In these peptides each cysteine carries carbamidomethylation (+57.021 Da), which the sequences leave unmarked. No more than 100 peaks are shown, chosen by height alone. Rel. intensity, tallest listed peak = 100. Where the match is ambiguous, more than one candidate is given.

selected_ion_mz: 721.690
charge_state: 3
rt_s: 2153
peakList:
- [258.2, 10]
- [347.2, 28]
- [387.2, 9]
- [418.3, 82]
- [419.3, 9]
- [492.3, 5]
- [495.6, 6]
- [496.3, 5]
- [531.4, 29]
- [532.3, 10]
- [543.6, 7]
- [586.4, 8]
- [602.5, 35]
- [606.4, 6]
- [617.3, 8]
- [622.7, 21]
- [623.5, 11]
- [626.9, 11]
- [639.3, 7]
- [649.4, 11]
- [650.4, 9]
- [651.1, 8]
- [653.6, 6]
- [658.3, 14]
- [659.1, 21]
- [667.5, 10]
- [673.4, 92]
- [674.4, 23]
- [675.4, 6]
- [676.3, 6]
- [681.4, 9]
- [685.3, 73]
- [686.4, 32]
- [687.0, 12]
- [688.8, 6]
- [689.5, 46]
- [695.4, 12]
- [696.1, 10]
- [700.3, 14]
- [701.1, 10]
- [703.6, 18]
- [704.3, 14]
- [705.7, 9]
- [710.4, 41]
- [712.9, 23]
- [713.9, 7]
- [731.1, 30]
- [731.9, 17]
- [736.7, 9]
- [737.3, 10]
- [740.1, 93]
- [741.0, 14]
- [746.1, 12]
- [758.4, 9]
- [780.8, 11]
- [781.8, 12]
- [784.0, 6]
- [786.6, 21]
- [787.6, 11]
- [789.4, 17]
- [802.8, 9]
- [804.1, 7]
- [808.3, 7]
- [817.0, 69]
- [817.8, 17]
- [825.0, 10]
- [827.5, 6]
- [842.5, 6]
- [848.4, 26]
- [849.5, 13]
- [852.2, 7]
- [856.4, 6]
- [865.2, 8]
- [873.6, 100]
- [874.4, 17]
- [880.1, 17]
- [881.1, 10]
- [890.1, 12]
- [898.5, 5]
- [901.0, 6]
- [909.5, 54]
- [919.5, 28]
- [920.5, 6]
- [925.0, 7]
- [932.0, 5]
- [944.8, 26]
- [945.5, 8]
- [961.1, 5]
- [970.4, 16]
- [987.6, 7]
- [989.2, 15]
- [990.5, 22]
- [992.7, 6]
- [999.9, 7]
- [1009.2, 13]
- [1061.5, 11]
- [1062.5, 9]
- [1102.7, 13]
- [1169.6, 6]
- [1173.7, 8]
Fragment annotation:
m/z 347.2: y3 +AEK
m/z 418.3: y4 +A
m/z 531.4: y5 +I
m/z 602.5: y6 +A
m/z 673.4: y7 +A
m/z 786.6: y8 +L
m/z 987.6: y10 +NS
m/z 1102.7: y11 +D
m/z 1173.7: y12 +A
m/z 740.1: y15^2+ +YAA
m/z 789.4: y16^2+ +V
m/z 825.0: y17^2+ +A
m/z 989.2: y20^2+ +AEQ
m/z 258.2: b3 +ADA
m/z 387.2: b4 +E
m/z 586.4: b6 +QA
m/z 685.3: b7 +V
m/z 848.4: b8 +Y
m/z 919.5: b9 +A
m/z 990.5: b10 +A
m/z 1061.5: b11 +A
m/z 689.5: b14^2+ +DNS
m/z 746.1: b15^2+ +L
m/z 817.0: b17^2+ +AA
m/z 1009.2: b21^2+
m/z 731.1: y15-18^2+
m/z 873.6: y9 or b18^2+
m/z 944.8: b20^2+ or y19-18^2+
m/z 419.3: y4 isotope
m/z 532.3: y5 isotope
m/z 674.4: y7 isotope
m/z 686.4: b7 isotope
m/z 787.6: y8 isotope
m/z 849.5: b8 isotope
m/z 920.5: b9 isotope
m/z 1062.5: b11 isotope
Proposed peptides:
* ADAEQAVYAAADNSLAAIAAEK, probability 99%
Modifications: none
Calculated mass: 2162.0491 Da
Explained intensity: 60%
Protein's organism: Eubacterium limosum
Order taken from the database: A1-D2, N13-S14, A20-E21

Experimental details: Sample from Eubacterium limosum. Conditions of this sample: strain: ATCC 8486; genome: CP019962.1; material: cells; treatment: gamma-butyrobetaine as growth substrate; dose: 50 mM; medium: defined anaerobic low salt medium. Proteolytic enzyme: trypsin. Instrument used: Orbitrap Fusion. Fragment m/z values are accurate only to about 0.5.